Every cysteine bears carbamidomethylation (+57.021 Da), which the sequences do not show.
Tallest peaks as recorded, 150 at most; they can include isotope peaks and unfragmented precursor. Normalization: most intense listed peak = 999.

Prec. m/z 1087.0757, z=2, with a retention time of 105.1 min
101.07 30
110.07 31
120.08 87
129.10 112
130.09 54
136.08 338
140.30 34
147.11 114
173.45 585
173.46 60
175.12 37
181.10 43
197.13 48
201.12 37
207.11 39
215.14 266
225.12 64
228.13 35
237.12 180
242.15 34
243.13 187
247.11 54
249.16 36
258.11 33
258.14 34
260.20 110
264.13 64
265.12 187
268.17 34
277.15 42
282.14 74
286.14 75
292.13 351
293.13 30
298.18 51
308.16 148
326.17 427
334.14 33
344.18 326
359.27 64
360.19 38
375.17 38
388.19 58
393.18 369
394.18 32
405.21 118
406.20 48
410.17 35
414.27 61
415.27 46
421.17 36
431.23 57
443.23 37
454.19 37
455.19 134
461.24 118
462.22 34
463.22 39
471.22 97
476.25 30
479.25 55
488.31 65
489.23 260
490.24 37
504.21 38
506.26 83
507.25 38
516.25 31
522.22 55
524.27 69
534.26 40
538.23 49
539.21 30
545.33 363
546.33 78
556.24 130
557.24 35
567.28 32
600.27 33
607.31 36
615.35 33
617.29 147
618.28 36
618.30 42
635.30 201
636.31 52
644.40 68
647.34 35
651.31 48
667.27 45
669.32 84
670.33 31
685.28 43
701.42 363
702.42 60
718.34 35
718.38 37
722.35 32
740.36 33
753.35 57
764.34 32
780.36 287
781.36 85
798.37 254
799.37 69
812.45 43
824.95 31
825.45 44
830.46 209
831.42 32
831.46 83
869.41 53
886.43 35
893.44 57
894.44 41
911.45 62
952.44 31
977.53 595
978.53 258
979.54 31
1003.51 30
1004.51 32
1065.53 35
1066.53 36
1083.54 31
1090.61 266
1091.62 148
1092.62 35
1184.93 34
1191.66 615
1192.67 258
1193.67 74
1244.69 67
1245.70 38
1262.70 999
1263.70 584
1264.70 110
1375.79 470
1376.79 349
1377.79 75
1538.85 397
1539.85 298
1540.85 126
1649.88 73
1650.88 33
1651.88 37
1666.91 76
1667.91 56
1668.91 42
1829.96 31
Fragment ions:
m/z 147.11: y1
m/z 260.20: y2
m/z 359.27: y3
m/z 488.31: y4
m/z 545.33: y5
m/z 644.40: y6
m/z 701.42: y7
m/z 830.46: y8
m/z 977.53: y9
m/z 1090.61: y10
m/z 1191.66: y11
m/z 1262.70: y12
m/z 1375.79: y13
m/z 1538.85: y14
m/z 1666.91: y15
m/z 1829.96: y16
m/z 243.13: b2
m/z 344.18: b3
m/z 507.25: b4
m/z 635.30: b5
m/z 798.37: b6
m/z 911.45: b7
m/z 1083.54: b9
m/z 129.10: y1-H2O
m/z 130.09: y1-NH3
m/z 812.45: y8-H2O
m/z 1244.69: y12-H2O
m/z 1649.88: y15-NH3
m/z 824.95: y15-H2O^2
m/z 825.45: y15-NH3^2
m/z 225.12: b2-H2O
m/z 326.17: b3-H2O
m/z 489.23: b4-H2O
m/z 617.29: b5-H2O
m/z 618.28: b5-NH3
m/z 780.36: b6-H2O
m/z 893.44: b7-H2O
m/z 1065.53: b9-H2O
m/z 215.14: a2
m/z 479.25: a4
m/z 607.31: a5
m/z 237.12: int(TY-CO)
m/z 247.11: int(TY-H2O)
m/z 249.16: int(YI-CO)
m/z 264.13: int(YQ-CO)
m/z 265.12: int(TY)
m/z 277.15: int(YI)
m/z 286.14: int(EGV)
m/z 292.13: int(YQ)
m/z 334.14: int(FEG)
m/z 375.17: int(TYQ-H2O)
m/z 393.18: int(TYQ)
m/z 405.21: int(QYI)
m/z 455.19: int(YQY)
m/z 476.25: int(QYIA)
m/z 506.26: int(ITYQ)
m/z 556.24: int(TYQY)
m/z 101.07: Q immonium
m/z 120.08: F immonium
m/z 136.08: Y immonium
m/z 293.13: int(YQ) iso1
m/z 394.18: int(TYQ) iso1
m/z 490.24: b4-H2O iso1
m/z 546.33: y5 iso1
m/z 557.24: int(TYQY) iso1
m/z 618.30: b5-H2O iso1
m/z 636.31: b5 iso1
m/z 702.42: y7 iso1
m/z 781.36: b6-H2O iso1
m/z 799.37: b6 iso1
m/z 831.46: y8 iso1
m/z 894.44: b7-H2O iso1
m/z 978.53: y9 iso1
m/z 979.54: y9 iso2
m/z 1066.53: b9-H2O iso1
m/z 1091.62: y10 iso1
m/z 1092.62: y10 iso2
m/z 1192.67: y11 iso1
m/z 1193.67: y11 iso2
m/z 1245.70: y12-H2O iso1
m/z 1263.70: y12 iso1
m/z 1264.70: y12 iso2
m/z 1376.79: y13 iso1
m/z 1377.79: y13 iso2
m/z 1539.85: y14 iso1
m/z 1540.85: y14 iso2
m/z 1650.88: y15-NH3 iso1
m/z 1651.88: y15-NH3 iso2
m/z 1667.91: y15 iso1
m/z 1668.91: y15 iso2
First choice: EITYQYIATLFEGVGEVLK, very strong
PTMs: none; Elemental formula: C102H157N21O31; Monoisotopic mass: 2172.1354 Da; Bond coverage: 17 of 18; Protein match: Pyrroline-5-carboxylate reductase (proC, A0AA86E0F0); Residues: 180-198; Organism: Sulfurospirillum multivorans; Neutral mass: 2172.137 Da; Order not shown by the fragments: E1-I2

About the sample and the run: Species listed for the study: Sulfurospirillum multivorans and Sulfurospirillum cavolei NBRC 109482. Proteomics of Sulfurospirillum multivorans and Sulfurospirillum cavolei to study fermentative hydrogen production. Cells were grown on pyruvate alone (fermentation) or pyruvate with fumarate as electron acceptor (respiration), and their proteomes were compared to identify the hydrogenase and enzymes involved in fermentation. The digesting enzyme was trypsin. Instrument and fragmentation method: Orbitrap Fusion, HCD.